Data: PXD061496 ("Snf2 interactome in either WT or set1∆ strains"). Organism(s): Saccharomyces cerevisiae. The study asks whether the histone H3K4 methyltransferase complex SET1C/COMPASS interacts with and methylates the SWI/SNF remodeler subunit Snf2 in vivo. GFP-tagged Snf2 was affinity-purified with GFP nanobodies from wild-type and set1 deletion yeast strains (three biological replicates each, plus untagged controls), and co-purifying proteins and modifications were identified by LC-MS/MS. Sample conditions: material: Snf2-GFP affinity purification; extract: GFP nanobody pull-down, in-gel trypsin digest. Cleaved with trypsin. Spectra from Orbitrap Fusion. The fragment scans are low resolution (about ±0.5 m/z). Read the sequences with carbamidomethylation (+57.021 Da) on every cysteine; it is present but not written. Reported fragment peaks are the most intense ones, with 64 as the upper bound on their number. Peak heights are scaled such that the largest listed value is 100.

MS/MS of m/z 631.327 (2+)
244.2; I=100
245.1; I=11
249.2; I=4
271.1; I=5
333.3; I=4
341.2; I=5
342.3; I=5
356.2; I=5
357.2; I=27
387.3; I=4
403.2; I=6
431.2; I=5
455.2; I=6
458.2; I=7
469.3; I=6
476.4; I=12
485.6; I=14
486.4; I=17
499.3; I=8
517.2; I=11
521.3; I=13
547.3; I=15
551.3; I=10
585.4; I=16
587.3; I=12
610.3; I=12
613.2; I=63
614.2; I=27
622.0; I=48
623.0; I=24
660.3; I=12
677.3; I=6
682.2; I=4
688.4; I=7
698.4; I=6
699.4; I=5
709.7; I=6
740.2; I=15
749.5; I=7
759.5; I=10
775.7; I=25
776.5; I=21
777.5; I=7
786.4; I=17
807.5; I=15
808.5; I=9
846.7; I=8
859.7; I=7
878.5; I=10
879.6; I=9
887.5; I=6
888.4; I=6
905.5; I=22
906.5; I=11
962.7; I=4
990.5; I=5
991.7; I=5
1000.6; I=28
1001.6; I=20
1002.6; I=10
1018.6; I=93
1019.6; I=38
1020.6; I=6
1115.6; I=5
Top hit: TVAGFSNVELPQ (very high, 99%)
Mods: none
Molecular formula: C56H88N14O19
Share of listed intensity explained: 50%
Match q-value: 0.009
Protein: Actin-related protein 7 (ARP7, Q12406)
Location: 17-28
Taxon: Saccharomyces cerevisiae
Fragment ions: 244.2 = y2+, 357.2 = y3+, 458.2 = b5-H2O+, 469.3 = y4-NH3+, 476.4 = b5+, 486.4 = y4+, 585.4 = y5+, 622.0 = prec-H2O++, 660.3 = b7-NH3+, 677.3 = b7+, 759.5 = b8-NH3+, 786.4 = y7+, 887.5 = b9-H2O+, 905.5 = b9+, 906.5 = b9+ isotope, 1000.6 = b10-H2O+, 1018.6 = b10+, 1019.6 = b10+ isotope, 1115.6 = b11+